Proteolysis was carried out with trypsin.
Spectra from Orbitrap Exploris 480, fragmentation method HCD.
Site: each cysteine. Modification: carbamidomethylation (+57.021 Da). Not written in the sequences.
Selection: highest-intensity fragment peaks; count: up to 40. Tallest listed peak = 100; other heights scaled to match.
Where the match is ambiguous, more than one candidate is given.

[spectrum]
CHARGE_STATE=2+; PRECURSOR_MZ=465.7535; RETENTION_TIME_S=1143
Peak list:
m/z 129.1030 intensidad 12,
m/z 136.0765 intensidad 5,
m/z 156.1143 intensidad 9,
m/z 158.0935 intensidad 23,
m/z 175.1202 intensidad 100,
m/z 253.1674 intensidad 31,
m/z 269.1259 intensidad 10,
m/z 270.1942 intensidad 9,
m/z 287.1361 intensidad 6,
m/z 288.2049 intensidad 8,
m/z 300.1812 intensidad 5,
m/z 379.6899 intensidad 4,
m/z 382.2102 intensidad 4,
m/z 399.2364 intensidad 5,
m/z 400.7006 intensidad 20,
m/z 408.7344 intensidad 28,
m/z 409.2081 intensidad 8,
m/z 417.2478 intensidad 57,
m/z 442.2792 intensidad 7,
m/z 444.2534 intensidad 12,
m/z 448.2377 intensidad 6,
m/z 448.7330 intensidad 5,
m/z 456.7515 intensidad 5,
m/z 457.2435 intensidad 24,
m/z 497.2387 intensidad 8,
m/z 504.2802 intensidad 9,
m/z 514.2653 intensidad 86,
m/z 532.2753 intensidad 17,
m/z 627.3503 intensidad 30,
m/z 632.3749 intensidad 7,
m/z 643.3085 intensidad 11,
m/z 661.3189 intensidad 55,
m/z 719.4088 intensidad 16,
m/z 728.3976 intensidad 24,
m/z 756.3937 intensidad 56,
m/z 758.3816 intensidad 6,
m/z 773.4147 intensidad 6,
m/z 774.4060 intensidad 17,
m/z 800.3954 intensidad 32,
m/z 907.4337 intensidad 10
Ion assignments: y1 +R (175.1202); y2 +L (288.2049); y3 +E (417.2478); y4 +S (504.2802); y5 +K (632.3749); y6 +S (719.4088); y7^2 +P (408.7344); b5 (514.2653); b6 +E (643.3085); b7 +L (756.3937); y1-17 (158.0935); y2-18 (270.1942); y3-18 (399.2364); b5-17 (497.2387); a7 (728.3976); prec-18^2 (456.7515); prec-17^2 (457.2435)
Peptide matches:
1. [Carbamyl]-APSKSELR	0.90
2. LREDLER	0.05
Different peptides fit this precursor.
PTMs: carbamylation on the N-terminus | Formula: C38H67N13O14 | Theoretical neutral mass: 929.4930 Da | Error: -0.6 ppm | Observed mass: 929.492 Da | Order taken from the database: none